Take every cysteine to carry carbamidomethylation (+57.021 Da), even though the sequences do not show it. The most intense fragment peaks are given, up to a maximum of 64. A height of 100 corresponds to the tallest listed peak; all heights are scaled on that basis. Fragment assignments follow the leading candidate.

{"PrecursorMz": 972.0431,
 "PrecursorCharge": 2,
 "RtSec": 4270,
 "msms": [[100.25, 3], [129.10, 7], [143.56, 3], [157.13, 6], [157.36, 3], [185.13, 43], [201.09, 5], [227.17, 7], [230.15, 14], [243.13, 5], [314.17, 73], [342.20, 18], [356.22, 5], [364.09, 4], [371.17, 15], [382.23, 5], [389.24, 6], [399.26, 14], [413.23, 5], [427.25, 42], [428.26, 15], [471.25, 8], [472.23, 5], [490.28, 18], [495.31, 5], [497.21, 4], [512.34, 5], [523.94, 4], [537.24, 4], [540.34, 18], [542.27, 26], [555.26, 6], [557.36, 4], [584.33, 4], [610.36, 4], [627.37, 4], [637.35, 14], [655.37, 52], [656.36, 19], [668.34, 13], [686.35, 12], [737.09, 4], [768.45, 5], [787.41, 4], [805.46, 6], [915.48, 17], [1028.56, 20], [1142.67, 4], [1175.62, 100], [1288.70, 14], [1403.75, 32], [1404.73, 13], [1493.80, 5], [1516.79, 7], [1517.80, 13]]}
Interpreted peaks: 389.24 -> y3+ | 490.28 -> y4+ | 805.46 -> y7+ | 1175.62 -> y10+ | 1288.70 -> y11+ | 1403.75 -> y12+ | 1516.79 -> y13+ | 915.48 -> y16++ | 185.13 -> b2+ | 314.17 -> b3+ | 427.25 -> b4+ | 540.34 -> b5+ | 655.37 -> b6+ | 768.45 -> b7+ | 243.13 -> y2-H2O+ | 637.35 -> b6-H2O+ | 157.13 -> a2+ | 627.37 -> a6+ | 201.09 -> internal-AE | 227.17 -> internal-LL | 230.15 -> internal-TK | 342.20 -> internal-LLD | 356.22 -> internal-ELL | 371.17 -> internal-IPC | 686.35 -> internal-PCITTI
Rank 1: LAELLDIPCITTITKLE - 99%
Modifications: only the fixed ones
Chemical formula: C87H151N19O28S
Mass error: +1.0 ppm
Intensity explained: 70%
Bond coverage: 10 of 16
Protein match: Electron transfer flavoprotein subunit beta (etfB, P94550)
Location: 131-147
Observed mass: 1942.072 Da
Stretches of unproven order: P8-I10, T11-I13, K15-E17

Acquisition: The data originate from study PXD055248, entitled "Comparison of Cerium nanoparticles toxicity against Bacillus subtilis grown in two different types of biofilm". organism=Bacillus subtilis. Conditions of this sample: strain: NCIB3610. Digestion of the proteins employed trypsin. Instrument | Q Exactive.